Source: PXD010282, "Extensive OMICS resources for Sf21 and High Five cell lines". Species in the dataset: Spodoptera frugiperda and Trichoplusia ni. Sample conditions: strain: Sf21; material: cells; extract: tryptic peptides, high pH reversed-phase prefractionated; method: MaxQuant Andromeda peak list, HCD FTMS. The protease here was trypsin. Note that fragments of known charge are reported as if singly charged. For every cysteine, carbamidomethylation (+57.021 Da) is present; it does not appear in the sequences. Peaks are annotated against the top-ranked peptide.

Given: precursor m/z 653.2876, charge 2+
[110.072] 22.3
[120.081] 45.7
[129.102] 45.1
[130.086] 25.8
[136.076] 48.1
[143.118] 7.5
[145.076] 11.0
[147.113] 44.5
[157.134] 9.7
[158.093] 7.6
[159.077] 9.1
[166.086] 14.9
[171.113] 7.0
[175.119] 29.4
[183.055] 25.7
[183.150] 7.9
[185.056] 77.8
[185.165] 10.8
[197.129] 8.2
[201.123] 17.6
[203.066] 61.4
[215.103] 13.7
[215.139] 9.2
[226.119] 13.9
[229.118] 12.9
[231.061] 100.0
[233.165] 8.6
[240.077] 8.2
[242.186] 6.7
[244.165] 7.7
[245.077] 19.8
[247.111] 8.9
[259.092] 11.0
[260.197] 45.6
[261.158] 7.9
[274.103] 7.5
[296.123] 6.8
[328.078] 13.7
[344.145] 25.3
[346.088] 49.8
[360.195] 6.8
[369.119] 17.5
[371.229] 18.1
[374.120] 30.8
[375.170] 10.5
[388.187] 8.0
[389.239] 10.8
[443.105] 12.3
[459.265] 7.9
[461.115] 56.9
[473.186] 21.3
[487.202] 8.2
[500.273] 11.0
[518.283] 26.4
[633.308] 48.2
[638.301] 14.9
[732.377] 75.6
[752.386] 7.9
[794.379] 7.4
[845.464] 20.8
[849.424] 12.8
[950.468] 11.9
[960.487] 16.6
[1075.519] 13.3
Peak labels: [(147.113, "y(1) +K"), (260.197, "y(2) +L"), (389.239, "y(3) +E"), (518.283, "y(4) +E"), (633.308, "y(5) +D"), (732.377, "y(6) +V"), (845.464, "y(7) +I"), (960.487, "y(8) +D"), (1075.519, "y(9) +D"), (231.061, "b(2) +DD"), (346.088, "b(3) +D"), (461.115, "b(4) +D"), (129.102, "y(1)-18"), (130.086, "y(1)-17"), (242.186, "y(2)-18"), (371.229, "y(3)-18"), (500.273, "y(4)-18"), (328.078, "b(3)-18"), (443.105, "b(4)-18"), (203.066, "a(2)"), (201.123, "int(DI-28)"), (215.103, "int(VD)"), (229.118, "int(DI)"), (245.077, "int(DE)"), (259.092, "int(EE)"), (344.145, "int(DDI)"), (374.120, "int(DEE)"), (473.186, "int(VDEE)"), (487.202, "int(DEEL)")]
Peptide call: DDDDIVDEELK
Match probability: 99%
PTMs: none; Precursor mass error: -1.0 ppm; Bonds covered: 9 of 10; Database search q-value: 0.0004; Observed mass: 1304.561 Da; Residues whose order the peaks leave open: none